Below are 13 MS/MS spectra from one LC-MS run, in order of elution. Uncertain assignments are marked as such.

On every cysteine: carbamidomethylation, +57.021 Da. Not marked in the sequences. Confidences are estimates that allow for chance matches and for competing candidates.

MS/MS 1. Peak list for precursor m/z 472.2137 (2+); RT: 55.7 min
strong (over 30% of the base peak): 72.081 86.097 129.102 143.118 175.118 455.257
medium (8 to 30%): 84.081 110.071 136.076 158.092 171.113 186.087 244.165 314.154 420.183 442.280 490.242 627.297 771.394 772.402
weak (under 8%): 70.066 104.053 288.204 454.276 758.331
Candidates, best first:
  NAMHWER (0.98)
Calculated monoisotopic mass: 942.4130 Da
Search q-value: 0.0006
Peaks accounted for:
ion	m/z
immonium M	104.053
immonium H	110.071
a2	158.092
y1	175.118
b2	186.087
y4++	314.154
y3	490.242
y4	627.297
y5	758.331

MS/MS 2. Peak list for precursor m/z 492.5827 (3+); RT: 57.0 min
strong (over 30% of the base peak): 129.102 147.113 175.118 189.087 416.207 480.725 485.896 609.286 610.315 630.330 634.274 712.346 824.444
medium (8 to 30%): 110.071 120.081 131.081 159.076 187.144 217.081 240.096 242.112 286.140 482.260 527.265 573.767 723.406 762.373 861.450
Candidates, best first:
  SEGVEIVKSDEQR (0.90)
Calculated monoisotopic mass: 1474.7264 Da
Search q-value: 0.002
Peaks accounted for:
ion	m/z
y1	175.118
a2	189.087
b2	217.081
internal EGV	286.140
y11++	630.330
y5	634.274
y6	762.373
b8-H2O	824.444
y7	861.450

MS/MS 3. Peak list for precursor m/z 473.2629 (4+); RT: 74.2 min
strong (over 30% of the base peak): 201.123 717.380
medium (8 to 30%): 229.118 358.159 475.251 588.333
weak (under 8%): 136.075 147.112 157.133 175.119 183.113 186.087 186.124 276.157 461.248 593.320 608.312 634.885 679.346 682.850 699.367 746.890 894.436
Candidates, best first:
  IANVKINDKSQAFNTAR (0.90)
Calculated monoisotopic mass: 1889.0119 Da
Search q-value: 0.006
Peaks accounted for:
ion	m/z
a2	157.133
y1	175.119
y4	461.248
y5	608.312
y6	679.346
y12++	682.850
y13++	746.890
y8	894.436

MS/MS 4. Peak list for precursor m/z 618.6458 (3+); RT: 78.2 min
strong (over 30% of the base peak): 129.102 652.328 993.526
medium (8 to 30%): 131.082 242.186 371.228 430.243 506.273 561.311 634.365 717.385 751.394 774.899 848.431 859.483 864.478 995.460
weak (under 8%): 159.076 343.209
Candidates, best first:
  SAFDSRYPAPQKYPAR (0.90)
Calculated monoisotopic mass: 1852.9220 Da
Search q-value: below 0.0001
Peaks accounted for:
ion	m/z
a2	131.082
b2	159.076
y3	343.209
y7++	430.243
y4	506.273
y5	634.365
y12++	717.385
y13++	774.899
y14++	848.431
y7	859.483
b9	995.460

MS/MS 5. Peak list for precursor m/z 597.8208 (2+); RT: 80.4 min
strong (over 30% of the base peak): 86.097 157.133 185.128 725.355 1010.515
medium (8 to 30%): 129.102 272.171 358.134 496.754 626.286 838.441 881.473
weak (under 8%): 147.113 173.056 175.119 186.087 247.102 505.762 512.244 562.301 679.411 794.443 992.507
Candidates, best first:
  AIESDGFKSLK (0.99)
Calculated monoisotopic mass: 1193.6292 Da
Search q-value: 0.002
Peaks accounted for:
ion	m/z
immonium L/I	86.097
y1-H2O	129.102
y1	147.113
a2	157.133
internal DG	173.056
b2	185.128
y9-H2O++	496.754
y9++	505.762
y10++	562.301
y6	679.411
y7	794.443
y8	881.473
y9-H2O	992.507
y9	1010.515

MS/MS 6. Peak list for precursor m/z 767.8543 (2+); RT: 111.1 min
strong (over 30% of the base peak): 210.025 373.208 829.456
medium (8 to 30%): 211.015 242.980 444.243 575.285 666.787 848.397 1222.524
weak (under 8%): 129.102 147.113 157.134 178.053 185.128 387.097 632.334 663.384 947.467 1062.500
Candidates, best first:
  LAQCDVCIMAPEK (0.99)
Calculated monoisotopic mass: 1533.6990 Da
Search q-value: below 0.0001
Peaks accounted for:
ion	m/z
y1-H2O	129.102
y1	147.113
a2	157.134
b2	185.128
y3	373.208
y4	444.243
y5	575.285
y11-H2O++	666.787
y7	848.397
y8	947.467
y9	1062.500
y10	1222.524

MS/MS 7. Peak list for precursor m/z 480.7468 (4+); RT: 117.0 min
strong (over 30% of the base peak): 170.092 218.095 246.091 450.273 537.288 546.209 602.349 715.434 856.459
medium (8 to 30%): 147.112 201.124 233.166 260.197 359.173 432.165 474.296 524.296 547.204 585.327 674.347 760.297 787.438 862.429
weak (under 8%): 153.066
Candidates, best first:
  RCDNVDIFILHPHQR (0.99)
Calculated monoisotopic mass: 1918.9584 Da
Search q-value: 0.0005
Peaks accounted for:
ion	m/z
b3	432.165
y8++	524.296
y4	537.288
b4	546.209
y5	674.347
b6	760.297
y6	787.438

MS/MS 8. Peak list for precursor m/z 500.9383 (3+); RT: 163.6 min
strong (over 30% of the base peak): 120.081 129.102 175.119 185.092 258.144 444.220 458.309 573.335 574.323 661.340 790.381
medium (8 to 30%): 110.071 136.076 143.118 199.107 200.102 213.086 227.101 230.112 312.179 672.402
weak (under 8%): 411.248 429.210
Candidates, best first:
  TQAQIDATVDAIVR (0.90)
Calculated monoisotopic mass: 1499.7944 Da
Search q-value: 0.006
Peaks accounted for:
ion	m/z
y1	175.119
b2-NH3	213.086
b2	230.112
b4	429.210
y4	458.309
y5	573.335
y6	672.402

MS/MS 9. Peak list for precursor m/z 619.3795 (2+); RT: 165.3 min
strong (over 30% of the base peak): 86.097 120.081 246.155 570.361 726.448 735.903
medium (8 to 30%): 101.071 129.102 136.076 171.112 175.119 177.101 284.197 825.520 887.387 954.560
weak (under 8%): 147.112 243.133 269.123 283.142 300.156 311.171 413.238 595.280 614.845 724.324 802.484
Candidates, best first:
  LGLEVGVPNVIK (0.70)
  IGLEVGVPNVIK (0.25)
I/L variants: identical fragment masses.
Peaks accounted for for the leading candidate:
ion	m/z
immonium L/I	86.097
y1-H2O	129.102
y1	147.112
b2	171.112
internal LE	243.133
b3	284.197
internal GLE	300.156
internal VPN	311.171
b4	413.238
y5	570.361
y7	726.448
y8	825.520
y9	954.560

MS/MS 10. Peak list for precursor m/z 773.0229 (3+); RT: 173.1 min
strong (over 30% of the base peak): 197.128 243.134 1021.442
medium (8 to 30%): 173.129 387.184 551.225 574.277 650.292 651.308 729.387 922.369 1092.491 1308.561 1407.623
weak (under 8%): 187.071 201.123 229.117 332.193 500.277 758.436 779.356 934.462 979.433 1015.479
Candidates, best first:
  ADVDYDKDVATDVKFDCVEL (0.90)
Calculated monoisotopic mass: 2316.0468 Da
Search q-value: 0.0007
Peaks accounted for:
ion	m/z
b2	187.071
internal VE-CO	201.123
internal VE	229.117
y2-H2O	243.134
internal DVAT	387.184
internal KFDC	551.225
b8	922.369
b17++	979.433
b9	1021.442
b10	1092.491
b12	1308.561
b13	1407.623

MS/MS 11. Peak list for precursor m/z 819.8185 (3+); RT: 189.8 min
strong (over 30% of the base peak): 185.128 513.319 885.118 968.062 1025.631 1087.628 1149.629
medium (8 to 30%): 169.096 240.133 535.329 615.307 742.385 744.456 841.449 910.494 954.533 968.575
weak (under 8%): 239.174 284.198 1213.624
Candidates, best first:
  LAVPAAPVVKGDSQVPAIAAASILAK (0.60)
Peaks accounted for:
ion	m/z
internal PA	169.096
b2	185.128
internal PAA	240.133
b3	284.198
y11++	513.319
y8	744.456
y20++	968.062
y11	1025.631
y23++	1087.628

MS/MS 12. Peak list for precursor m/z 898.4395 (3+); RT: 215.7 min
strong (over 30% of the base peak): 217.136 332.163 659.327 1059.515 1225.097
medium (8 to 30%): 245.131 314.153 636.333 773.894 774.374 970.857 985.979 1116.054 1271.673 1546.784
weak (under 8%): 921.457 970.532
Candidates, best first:
  MLSMLFETGHPWLTFKDPCNLR (0.90)
Calculated monoisotopic mass: 2692.2964 Da
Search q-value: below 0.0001
Peaks accounted for:
ion	m/z
a2	217.136
b2	245.131
b3-H2O	314.153
b3	332.163
y5	659.327
y12++	773.894
y15++	921.457
y16++	985.979
y17++	1059.515
y18++	1116.054
y20++	1225.097
y12	1546.784

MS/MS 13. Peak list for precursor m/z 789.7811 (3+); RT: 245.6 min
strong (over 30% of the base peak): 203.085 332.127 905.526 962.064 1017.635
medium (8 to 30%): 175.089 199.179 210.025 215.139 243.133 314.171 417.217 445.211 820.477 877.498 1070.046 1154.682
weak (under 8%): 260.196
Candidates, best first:
  MAEIIGLSGLEVHPLVLATYLK (0.90)
Calculated monoisotopic mass: 2366.3283 Da
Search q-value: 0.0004
Peaks accounted for:
ion	m/z
a2	175.089
b2	203.085
internal EI-CO	215.139
internal EI	243.133
y2	260.196
internal AEI	314.171
b3	332.127
a4	417.217
b4	445.211
y15++	820.477
y17++	905.526
y18++	962.064
y9	1017.635
y10	1154.682

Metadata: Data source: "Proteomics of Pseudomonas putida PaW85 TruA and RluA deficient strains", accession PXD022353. The specimen is from Pseudomonas putida KT2440. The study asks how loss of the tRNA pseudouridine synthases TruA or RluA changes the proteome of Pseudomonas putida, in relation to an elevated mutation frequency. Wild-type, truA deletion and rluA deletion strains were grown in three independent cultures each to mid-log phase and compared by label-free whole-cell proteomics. Cells grown in M9 glucose + casamino acids to mid-log (OD580 ~1.0); whole-cell proteome trypsin digested; label-free LC-MS/MS on Agilent 1200 nanoLC with LTQ Orbitrap XL; MaxQuant/Perseus quantification. The sample was digested using trypsin. Data were collected on LTQ Orbitrap XL.